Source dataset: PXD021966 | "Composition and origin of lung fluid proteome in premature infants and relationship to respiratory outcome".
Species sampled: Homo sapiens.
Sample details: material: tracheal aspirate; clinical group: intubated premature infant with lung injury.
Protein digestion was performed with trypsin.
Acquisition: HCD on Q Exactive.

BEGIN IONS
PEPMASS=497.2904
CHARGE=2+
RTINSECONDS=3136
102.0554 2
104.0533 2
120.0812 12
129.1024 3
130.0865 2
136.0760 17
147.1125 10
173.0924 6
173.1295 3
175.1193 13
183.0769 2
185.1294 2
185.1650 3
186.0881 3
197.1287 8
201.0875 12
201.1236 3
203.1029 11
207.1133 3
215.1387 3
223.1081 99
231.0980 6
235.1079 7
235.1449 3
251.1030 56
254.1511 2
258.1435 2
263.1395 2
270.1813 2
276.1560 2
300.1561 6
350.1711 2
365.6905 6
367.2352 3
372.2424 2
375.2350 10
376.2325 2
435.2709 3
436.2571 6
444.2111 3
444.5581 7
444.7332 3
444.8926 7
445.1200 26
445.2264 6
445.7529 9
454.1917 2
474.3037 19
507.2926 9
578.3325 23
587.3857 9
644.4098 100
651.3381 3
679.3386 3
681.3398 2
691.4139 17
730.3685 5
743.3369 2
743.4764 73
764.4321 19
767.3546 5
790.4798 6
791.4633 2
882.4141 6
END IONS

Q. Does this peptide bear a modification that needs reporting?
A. No modifications to list.

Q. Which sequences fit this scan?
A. SYVGLVTVR (confidence 0.99)

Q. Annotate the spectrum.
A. immonium Y 136.0760, internal-VT-CO 173.1295, y1 175.1193, internal-VT 201.1236, a2 223.1081, internal-YV-CO 235.1449, b2 251.1030, internal-YV 263.1395, internal-VGL 270.1813, b3 350.1711, y7++ 372.2424, y3 375.2350, y4 474.3037, y5 587.3857, y6 644.4098, y7 743.4764

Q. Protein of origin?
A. IgGFc-binding protein (FCGBP, Q9Y6R7), residues 526 to 534.

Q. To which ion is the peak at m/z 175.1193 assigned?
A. The ion at m/z 175.1193 is y1, corresponding to the last residue (R), charge 1+.

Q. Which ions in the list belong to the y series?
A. y1, y3, y4, y5, y6 and y7.

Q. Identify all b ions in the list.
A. b2 and b3.